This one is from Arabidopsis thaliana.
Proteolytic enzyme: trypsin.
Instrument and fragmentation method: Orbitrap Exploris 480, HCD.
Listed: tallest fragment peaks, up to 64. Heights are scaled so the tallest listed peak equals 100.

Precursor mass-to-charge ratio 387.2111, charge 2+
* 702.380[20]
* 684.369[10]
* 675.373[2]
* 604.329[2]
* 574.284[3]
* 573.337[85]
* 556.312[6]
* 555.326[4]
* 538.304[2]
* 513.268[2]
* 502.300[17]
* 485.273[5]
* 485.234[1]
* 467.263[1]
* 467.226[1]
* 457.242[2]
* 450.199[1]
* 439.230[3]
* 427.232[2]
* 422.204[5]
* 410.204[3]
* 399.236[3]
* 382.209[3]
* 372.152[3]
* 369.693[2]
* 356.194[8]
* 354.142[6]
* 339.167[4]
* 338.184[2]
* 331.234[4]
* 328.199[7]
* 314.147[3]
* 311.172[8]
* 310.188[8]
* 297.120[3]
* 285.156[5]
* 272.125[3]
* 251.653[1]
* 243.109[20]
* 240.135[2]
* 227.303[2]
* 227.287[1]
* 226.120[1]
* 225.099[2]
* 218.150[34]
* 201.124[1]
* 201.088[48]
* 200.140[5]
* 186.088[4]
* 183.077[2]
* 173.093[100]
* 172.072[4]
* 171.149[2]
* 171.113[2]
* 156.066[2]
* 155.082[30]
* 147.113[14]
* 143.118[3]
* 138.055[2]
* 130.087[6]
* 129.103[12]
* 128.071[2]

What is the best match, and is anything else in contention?
#1 AEANGIAK [almost certain]

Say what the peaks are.
| m/z | ion |
|---|---|
| 147.11 | y1 |
| 218.15 | y2 |
| 331.23 | y3 |
| 502.30 | y5 |
| 251.65 | y5++ |
| 573.34 | y6 |
| 702.38 | y7 |
| 201.09 | b2 |
| 272.13 | b3 |
| 129.10 | y1-H2O |
| 130.09 | y1-NH3 |
| 200.14 | y2-H2O |
| 201.12 | y2-NH3 |
| 485.27 | y5-NH3 |
| 556.31 | y6-NH3 |
| 684.37 | y7-H2O |
| 183.08 | b2-H2O |
| 173.09 | a2 |
| 143.12 | internal GI-CO |
| 171.11 | internal GI |
| 172.07 | internal NG |
| 186.09 | internal AN |
| 243.11 | internal ANG |
| 285.16 | internal NGI |
| 356.19 | internal ANGI |
| 372.15 | internal EANG |

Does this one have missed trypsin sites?
None present.

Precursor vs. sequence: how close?
The expected m/z is 387.2112, making the error -0.3 ppm.

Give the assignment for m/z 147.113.
At m/z 147.113 the ion is y1, which denotes the last residue (K), charge 1+.

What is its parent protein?
Methylcrotonoyl-CoA carboxylase beta chain, mitochondrial (MCCB, Q9LDD8), residues 437 to 444; it is shared, with other genes numbering 1.